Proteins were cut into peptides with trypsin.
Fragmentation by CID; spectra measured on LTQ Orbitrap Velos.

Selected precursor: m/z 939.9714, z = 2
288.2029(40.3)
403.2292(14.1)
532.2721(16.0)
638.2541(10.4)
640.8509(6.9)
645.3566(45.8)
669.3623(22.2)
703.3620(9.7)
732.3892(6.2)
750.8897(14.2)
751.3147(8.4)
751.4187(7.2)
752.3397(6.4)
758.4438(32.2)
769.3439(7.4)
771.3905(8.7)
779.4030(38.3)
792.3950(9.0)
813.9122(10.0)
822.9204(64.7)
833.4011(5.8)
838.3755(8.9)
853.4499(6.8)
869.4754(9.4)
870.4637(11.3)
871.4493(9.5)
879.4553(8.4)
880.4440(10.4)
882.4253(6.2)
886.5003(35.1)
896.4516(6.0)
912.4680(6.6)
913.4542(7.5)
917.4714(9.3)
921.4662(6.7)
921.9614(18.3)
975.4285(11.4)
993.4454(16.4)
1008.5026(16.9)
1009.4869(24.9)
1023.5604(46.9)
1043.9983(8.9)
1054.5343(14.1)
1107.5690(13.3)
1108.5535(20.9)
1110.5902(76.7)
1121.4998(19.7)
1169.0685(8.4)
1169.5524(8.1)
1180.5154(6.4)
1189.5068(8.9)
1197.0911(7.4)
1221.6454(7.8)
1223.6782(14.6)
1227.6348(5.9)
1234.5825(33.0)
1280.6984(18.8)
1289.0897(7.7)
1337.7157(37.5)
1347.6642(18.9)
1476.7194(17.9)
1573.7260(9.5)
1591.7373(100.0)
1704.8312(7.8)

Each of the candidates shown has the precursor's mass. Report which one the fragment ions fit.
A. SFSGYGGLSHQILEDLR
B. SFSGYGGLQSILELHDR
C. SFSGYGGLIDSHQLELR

A, which is SFSGYGGLSHQILEDLR.

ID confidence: 0.99
Peak assignments: y2+ 288.20, y3+ 403.23, y4+ 532.27, b7-H2O+ 638.25, y11++ 640.85, y5+ 645.36, y12++ 669.36, y13++ 750.89, y6+ 758.44, b8+ 769.34, y14++ 779.40, y15-H2O++ 813.91, y15++ 822.92, b9-H2O+ 838.38, y7-NH3+ 869.48, y7+ 886.50, y16++ 896.45, b10-H2O+ 975.43, b10+ 993.45, y8+ 1023.56, y9+ 1110.59, b11+ 1121.50, y10+ 1223.68, b12+ 1234.58, y11+ 1280.70, y12+ 1337.72, b13+ 1347.66, b14+ 1476.72, b15-H2O+ 1573.73, b15+ 1591.74, b16+ 1704.83